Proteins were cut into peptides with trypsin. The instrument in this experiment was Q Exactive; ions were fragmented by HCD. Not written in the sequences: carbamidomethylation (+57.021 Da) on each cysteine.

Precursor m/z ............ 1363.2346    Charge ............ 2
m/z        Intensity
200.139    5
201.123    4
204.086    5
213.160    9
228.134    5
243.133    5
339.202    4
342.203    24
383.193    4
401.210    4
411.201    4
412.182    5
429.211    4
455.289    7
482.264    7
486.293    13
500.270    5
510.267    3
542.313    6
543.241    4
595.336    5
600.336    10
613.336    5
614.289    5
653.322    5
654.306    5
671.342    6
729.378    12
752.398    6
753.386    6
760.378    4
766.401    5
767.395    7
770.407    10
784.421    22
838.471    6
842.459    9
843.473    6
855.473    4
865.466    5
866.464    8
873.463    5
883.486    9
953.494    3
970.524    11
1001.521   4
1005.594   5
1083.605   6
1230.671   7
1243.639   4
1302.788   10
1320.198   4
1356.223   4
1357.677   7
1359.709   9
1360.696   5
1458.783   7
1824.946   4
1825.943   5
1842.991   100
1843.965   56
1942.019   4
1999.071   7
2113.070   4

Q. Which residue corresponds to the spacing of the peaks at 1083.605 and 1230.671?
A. The peaks are 147.066 apart, matching phenylalanine (F) with residue mass 147.068.

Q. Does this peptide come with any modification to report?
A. Modifications to report: none.

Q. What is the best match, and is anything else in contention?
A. VIEISANGVPSSLVEFLQIENPLEK (prob. 0.99)

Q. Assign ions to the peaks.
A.
- 201.123: int(IS)
- 213.160: b2
- 243.133: int(IE)
- 342.203: b3
- 455.289: b4
- 486.293: y4
- 542.313: b5
- 595.336: b6-H2O
- 600.336: y5
- 729.378: y6
- 766.401: b8-H2O
- 767.395: b8-NH3
- 784.421: b8
- 842.459: y7
- 865.466: b9-H2O
- 866.464: b9-NH3
- 873.463: y15^2+
- 883.486: b9
- 953.494: y8-NH3
- 970.524: y8
- 1083.605: y9
- 1230.671: y10
- 1359.709: y11
- 1458.783: y12
- 1825.943: y16-NH3
- 1842.991: y16
- 1999.071: y18

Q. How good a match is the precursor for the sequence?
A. Theoretical m/z 1363.2366; mass error -1.4 ppm.

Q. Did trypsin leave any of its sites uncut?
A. No.

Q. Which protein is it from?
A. Fumarylacetoacetase-like C-terminal domain-containing protein (PSYICH_LOCUS242, A0A9P0CI36), residues 40 to 64.

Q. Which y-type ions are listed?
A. y4, y5, y6, y7, y8, y9, y10, y11, y12, y15, y16 and y18.